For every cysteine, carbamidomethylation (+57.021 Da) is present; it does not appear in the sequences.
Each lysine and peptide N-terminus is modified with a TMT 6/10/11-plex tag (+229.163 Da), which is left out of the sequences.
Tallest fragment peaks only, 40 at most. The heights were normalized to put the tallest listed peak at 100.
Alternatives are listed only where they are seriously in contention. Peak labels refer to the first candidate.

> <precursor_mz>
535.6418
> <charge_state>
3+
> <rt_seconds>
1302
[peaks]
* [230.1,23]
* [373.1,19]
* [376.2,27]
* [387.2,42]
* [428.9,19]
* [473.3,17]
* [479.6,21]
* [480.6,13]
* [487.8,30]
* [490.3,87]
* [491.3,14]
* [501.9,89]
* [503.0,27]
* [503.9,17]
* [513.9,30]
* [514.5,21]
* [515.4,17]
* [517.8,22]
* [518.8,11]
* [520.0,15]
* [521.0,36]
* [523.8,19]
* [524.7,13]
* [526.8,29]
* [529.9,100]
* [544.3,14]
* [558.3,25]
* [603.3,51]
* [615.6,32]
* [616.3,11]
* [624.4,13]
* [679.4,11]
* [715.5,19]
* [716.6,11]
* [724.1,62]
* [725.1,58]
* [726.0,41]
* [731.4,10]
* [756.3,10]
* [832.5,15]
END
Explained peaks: 529.9 [prec-18(3+)] | 501.9 [b7(2+)] | 490.3 [y2] | 603.3 [y3] | 387.2 [b5(2+)] | 615.6 [b9(2+)] | 376.2 [y1] | 558.3 [b8(2+)] | 473.3 [y2-17] | 832.5 [y5] | 491.3 [y2 isotope] | 731.4 [y4]
Likeliest peptide: RNGSETQLNK, firm, 99%
PTMs: only the fixed ones; Molecular formula: C61[13C]8H119N19[15N]2O22; Error: -0.7 ppm; Cleavages seen: 5 of 9; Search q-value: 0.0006; Neutral mass: 1603.904 Da; Residues the ladder does not order: R1-E5

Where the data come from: The biological source of the sample is Mus musculus. The peptides come from proteins digested with trypsin. Peptides were fragmented with CID and the spectra were recorded on Orbitrap Fusion Lumos. Expect fragment mass errors of up to 0.5 m/z.